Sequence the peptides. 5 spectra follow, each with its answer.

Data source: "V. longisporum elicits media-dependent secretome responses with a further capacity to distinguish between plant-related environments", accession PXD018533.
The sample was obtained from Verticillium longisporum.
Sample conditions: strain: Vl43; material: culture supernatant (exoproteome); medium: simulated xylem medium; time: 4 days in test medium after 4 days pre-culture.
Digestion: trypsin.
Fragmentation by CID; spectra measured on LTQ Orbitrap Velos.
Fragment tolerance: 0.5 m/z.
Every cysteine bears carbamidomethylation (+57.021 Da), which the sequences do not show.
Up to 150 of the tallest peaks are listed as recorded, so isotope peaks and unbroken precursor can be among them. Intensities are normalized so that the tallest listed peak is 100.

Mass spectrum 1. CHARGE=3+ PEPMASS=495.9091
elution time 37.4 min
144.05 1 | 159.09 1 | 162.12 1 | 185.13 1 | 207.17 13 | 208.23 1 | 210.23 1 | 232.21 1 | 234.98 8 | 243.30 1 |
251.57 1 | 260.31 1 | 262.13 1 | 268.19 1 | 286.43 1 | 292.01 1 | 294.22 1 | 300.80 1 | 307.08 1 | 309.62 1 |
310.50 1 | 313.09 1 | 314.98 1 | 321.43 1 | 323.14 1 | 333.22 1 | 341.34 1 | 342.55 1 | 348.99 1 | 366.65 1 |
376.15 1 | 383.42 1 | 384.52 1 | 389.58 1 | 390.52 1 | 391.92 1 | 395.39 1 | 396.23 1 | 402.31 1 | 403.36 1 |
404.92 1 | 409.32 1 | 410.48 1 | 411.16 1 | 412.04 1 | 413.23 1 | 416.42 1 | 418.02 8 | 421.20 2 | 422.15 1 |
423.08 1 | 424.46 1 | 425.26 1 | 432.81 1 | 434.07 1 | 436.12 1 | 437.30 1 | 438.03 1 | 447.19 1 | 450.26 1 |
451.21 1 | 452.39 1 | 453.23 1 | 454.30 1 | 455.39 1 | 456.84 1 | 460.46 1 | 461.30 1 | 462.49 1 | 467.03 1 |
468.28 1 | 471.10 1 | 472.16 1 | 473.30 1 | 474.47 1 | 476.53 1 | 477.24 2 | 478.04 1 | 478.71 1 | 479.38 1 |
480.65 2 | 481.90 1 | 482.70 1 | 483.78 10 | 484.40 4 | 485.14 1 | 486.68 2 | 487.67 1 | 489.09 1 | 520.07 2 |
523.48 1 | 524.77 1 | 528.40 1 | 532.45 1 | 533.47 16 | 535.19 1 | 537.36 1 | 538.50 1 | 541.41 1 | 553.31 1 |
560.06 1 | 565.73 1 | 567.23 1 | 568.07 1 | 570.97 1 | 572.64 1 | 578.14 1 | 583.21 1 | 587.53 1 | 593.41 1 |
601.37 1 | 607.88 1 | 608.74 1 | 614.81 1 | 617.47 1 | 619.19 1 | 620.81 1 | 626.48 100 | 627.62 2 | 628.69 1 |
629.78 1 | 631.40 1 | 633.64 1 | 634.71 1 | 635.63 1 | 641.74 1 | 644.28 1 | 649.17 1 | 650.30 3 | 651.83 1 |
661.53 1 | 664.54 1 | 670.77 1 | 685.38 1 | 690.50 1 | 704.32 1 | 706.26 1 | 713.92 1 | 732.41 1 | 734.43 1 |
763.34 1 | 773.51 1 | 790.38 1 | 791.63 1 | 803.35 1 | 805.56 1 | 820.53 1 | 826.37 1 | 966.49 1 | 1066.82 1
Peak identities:
207.17 a2
234.98 b2
418.02 y10^3+
483.78 y8^2+ or b8-H2O^2+
520.07 b4
533.47 y9^2+
626.48 y10^2+
Putative peptide: SFWVYADDAQKR, high, 90%
Elemental formula: C68H96N18O20 | Calculated monoisotopic mass: 1484.7048 Da | Error: +0.4 ppm | Intensity explained: 68% | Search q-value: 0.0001

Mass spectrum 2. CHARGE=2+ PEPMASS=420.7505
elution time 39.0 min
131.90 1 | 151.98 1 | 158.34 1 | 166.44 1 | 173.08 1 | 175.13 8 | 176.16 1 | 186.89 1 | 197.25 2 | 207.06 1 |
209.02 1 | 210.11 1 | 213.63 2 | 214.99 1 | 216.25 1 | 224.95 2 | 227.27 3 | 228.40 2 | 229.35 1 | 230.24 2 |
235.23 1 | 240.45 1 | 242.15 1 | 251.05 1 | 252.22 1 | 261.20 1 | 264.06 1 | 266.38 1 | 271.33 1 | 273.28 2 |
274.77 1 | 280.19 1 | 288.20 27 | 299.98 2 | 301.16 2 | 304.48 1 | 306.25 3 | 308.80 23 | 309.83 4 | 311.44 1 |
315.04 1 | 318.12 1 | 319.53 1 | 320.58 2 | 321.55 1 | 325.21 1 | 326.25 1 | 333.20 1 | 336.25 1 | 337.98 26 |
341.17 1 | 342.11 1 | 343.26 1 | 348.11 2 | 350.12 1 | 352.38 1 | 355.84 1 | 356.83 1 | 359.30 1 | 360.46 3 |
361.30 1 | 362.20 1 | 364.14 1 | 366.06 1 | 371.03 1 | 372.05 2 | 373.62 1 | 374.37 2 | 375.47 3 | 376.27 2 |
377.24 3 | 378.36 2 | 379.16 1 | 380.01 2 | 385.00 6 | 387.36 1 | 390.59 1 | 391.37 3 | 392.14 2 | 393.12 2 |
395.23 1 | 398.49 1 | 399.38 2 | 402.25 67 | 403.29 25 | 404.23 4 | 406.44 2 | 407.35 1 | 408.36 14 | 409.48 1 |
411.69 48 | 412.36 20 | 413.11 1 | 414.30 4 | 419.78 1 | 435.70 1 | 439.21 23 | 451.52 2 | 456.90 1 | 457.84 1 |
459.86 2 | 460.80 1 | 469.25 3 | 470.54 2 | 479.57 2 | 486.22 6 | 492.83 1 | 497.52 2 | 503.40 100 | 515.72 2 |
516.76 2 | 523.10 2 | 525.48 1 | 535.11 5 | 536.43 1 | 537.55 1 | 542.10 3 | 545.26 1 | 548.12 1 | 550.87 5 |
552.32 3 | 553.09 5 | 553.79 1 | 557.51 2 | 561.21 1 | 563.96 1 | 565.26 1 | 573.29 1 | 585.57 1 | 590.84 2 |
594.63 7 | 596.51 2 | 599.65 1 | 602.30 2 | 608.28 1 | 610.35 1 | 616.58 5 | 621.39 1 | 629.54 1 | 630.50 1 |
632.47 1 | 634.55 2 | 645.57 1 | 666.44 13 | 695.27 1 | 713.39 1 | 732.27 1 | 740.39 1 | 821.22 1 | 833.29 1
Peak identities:
175.13 y1
197.25 a2
288.20 y2
308.80 y5^2+
337.98 b3
402.25 y3
403.29 y3 13C
411.69 precursor-H2O^2+
439.21 b4
486.22 y4-NH3
503.40 y4
666.44 b6
Putative peptide: (pyro)-QIITNLR, very high, 98%
Elemental formula: C37H65N11O11 | Calculated monoisotopic mass: 839.4865 Da | Error: -0.1 ppm | Intensity explained: 60% | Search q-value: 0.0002

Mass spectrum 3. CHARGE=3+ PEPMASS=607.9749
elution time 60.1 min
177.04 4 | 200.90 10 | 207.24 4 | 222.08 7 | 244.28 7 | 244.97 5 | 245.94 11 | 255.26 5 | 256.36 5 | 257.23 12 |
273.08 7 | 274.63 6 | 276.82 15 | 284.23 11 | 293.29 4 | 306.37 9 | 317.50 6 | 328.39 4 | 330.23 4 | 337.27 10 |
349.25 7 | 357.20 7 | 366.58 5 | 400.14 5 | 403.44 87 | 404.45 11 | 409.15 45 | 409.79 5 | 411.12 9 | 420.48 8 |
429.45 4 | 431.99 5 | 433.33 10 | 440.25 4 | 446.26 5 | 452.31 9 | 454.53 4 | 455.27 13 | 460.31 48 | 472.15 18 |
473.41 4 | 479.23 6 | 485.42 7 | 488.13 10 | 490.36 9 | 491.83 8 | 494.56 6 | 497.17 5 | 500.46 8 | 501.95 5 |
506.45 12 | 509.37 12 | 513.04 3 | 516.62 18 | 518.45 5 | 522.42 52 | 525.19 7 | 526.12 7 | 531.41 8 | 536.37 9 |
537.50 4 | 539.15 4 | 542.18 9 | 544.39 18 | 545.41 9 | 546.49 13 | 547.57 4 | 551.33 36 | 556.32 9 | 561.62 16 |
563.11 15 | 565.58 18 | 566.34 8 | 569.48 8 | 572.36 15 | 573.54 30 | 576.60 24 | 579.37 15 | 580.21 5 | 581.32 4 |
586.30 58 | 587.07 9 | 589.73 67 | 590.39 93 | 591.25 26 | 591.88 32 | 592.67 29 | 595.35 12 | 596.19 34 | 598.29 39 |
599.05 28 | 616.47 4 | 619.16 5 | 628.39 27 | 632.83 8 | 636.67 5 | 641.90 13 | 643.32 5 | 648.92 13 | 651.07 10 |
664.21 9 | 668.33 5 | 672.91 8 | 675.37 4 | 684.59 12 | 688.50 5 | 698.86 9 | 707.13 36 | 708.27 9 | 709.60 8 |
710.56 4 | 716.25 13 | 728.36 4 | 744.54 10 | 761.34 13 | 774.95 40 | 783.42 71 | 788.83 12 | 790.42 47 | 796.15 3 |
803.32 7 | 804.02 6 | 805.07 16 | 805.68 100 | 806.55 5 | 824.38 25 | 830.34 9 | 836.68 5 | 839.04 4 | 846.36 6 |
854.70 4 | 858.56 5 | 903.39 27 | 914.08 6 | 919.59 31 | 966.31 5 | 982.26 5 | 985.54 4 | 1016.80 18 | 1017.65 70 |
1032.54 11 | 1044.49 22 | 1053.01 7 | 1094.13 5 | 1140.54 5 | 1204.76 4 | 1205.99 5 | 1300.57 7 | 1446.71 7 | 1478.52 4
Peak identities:
257.23 b3
337.27 b4-NH3
403.44 y6^2+
409.15 y3
452.31 b9^2+
455.27 b5
460.31 y7^2+
500.46 b10-H2O^2+
509.37 b10^2+
522.42 y4
586.30 b6
590.39 y9^2+
641.90 b12-H2O^2+
643.32 b7
651.07 b12^2+
684.59 y11^2+
707.13 b13^2+
783.42 y13^2+
788.83 b14^2+
790.42 b8
805.68 y6
806.55 y6 13C
824.38 b15^2+
903.39 b9
919.59 y7
1017.65 b10
1032.54 y8
1300.57 b12
Putative peptide: AGQPTMGFLNPWLYAR, very high, 99%
Elemental formula: C85H124N22O21S | Calculated monoisotopic mass: 1820.9032 Da | Error: -0.2 ppm | Intensity explained: 42% | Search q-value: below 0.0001

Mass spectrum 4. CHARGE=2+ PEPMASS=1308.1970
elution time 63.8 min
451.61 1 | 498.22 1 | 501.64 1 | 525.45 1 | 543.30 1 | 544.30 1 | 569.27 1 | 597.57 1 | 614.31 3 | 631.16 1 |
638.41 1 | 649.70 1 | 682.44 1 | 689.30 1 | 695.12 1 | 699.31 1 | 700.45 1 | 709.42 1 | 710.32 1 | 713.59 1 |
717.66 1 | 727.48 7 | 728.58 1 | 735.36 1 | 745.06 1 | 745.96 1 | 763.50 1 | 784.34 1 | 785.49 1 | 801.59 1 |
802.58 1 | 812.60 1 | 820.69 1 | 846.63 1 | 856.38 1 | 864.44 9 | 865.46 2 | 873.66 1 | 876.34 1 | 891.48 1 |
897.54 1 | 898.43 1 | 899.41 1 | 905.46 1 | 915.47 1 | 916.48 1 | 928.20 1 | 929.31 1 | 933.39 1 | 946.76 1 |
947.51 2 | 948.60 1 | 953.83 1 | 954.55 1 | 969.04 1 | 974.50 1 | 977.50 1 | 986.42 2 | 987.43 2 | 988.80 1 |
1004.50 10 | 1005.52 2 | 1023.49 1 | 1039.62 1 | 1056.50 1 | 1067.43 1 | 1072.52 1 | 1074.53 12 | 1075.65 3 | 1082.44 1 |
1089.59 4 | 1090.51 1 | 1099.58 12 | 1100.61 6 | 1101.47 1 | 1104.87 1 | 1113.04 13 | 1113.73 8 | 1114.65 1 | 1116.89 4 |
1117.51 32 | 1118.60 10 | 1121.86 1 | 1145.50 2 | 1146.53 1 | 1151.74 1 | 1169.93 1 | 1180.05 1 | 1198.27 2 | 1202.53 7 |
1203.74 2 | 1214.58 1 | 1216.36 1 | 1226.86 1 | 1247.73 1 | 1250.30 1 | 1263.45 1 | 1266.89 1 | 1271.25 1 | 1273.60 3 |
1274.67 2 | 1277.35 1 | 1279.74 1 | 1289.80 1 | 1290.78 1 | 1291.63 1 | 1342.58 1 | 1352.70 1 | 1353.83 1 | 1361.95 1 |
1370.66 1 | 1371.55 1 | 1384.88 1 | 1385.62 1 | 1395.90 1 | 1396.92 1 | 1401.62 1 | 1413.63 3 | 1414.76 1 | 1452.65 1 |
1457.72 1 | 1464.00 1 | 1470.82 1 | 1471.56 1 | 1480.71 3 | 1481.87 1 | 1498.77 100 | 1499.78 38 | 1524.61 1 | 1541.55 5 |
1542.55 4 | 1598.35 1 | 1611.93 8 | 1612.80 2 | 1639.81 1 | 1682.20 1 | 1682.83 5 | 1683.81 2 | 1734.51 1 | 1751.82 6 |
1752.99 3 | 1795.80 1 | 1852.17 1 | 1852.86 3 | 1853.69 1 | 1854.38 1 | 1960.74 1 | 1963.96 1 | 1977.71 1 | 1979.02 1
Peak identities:
864.44 y8
865.46 y8 13C
986.42 b10-H2O
1004.50 b10
1005.52 b10 13C
1074.53 y10
1075.65 y10 13C
1089.59 a11
1099.58 b11-H2O
1113.04 y22^2+
1117.51 b11
1118.60 b11 13C
1202.53 y12
1273.60 y13
1274.67 y13 13C
1413.63 b14
1414.76 b14 13C
1480.71 y15-H2O
1481.87 y15-H2O 13C
1498.77 y15
1499.78 y15 13C
1611.93 y16
1612.80 y16 13C
1682.83 y17
1683.81 y17 13C
1751.82 b18
1752.99 b18 13C
1852.86 y19
1853.69 y19 13C
Putative peptide: GYGIPFQGLAIPQAGAPLPELFSGSK, high, 90%
Elemental formula: C123H187N29O34 | Calculated monoisotopic mass: 2614.3795 Da | Error: -0.0 ppm | Intensity explained: 73% | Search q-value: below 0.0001

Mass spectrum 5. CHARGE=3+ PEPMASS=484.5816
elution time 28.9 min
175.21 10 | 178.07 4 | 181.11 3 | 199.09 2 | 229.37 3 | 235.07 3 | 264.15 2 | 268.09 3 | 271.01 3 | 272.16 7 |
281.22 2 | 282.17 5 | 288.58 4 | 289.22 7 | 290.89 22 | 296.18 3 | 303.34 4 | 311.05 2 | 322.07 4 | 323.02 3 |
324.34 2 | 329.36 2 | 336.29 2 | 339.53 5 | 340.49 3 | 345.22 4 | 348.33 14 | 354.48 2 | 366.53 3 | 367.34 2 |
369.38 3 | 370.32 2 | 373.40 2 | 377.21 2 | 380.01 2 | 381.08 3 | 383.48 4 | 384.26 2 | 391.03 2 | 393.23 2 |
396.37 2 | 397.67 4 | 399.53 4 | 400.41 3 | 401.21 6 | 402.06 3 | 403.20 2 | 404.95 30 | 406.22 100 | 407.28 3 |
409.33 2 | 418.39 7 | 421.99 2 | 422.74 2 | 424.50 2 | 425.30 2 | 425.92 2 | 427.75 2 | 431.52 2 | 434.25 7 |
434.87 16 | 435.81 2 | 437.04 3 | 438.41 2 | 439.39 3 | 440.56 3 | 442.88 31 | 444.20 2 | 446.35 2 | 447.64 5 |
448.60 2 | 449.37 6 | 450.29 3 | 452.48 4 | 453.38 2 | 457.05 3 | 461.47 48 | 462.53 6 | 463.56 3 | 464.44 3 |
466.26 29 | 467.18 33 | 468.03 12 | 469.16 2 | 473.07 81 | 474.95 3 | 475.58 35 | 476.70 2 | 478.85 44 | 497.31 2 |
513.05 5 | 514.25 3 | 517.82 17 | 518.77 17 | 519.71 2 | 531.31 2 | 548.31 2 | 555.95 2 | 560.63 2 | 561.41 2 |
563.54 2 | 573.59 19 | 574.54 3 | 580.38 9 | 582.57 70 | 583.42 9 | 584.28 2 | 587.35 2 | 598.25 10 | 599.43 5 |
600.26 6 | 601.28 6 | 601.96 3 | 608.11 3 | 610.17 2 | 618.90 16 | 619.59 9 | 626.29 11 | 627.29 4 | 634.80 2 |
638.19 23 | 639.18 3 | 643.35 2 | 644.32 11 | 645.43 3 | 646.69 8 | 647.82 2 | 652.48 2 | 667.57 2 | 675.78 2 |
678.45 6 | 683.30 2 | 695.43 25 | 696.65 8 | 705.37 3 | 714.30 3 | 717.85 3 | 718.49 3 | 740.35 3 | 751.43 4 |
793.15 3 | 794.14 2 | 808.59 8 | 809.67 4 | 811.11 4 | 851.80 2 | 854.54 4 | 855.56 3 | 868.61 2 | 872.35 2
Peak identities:
175.21 y1
289.22 b2
290.89 y4^2+
303.34 y2
348.33 y5^2+
404.95 y6^2+
461.47 y7^2+
466.26 y3
478.85 precursor-H2O^3+
517.82 y8^2+
531.31 b4
573.59 y9-H2O^2+
580.38 y4
582.57 y9^2+
644.32 b5
645.43 b5 13C
646.69 y10^2+
695.43 y5
808.59 y6
809.67 y6 13C
Putative peptide: CQEILIDNYKR, very high, 99%
Elemental formula: C62H102N18O20S | Calculated monoisotopic mass: 1450.7238 Da | Error: -0.6 ppm | Intensity explained: 34% | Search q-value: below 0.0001